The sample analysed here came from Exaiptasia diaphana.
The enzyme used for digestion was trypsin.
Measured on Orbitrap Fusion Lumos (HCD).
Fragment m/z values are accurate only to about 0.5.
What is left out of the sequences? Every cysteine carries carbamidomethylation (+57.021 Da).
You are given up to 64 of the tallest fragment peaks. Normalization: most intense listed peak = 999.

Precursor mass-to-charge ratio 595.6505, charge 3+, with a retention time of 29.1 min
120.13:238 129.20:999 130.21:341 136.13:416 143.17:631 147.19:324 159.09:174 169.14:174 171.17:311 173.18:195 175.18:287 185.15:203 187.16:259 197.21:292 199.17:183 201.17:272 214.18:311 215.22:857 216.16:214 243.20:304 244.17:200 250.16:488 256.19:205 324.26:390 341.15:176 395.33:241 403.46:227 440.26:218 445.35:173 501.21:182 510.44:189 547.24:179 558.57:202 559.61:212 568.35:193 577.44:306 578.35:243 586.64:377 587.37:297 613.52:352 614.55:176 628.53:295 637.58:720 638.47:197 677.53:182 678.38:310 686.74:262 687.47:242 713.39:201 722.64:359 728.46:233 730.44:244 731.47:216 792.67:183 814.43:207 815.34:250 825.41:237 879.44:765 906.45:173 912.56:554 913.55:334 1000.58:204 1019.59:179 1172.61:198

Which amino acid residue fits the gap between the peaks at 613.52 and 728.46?
The spacing of 114.94 matches aspartate (D), whose residue mass is 115.03.

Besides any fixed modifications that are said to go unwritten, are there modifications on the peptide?
No, there is none to report.

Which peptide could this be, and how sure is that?
EIVAVTGDGTNDGPALKK
Conf.: 99%
Competing matches: none close

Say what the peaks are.
129.20 = y1-H2O | 215.22 = a2 | 637.58 = y13²⁺ | 324.26 = b3-H2O | 586.64 = y12²⁺ or b12²⁺ | 722.64 = y15²⁺ | 613.52 = y6 | 147.19 = y1 | 243.20 = b2 | 628.53 = y13-H2O²⁺ | 395.33 = b4-H2O | 728.46 = y7 | 1000.58 = y10 | 558.57 = y11²⁺ | 1172.61 = b12 or y12 | 501.21 = y10²⁺ | 614.55 = y6 13C

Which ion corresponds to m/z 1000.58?
Assignment for m/z 1000.58: y10, i.e. the last 10 residues (GTNDGPALKK), charge 1+.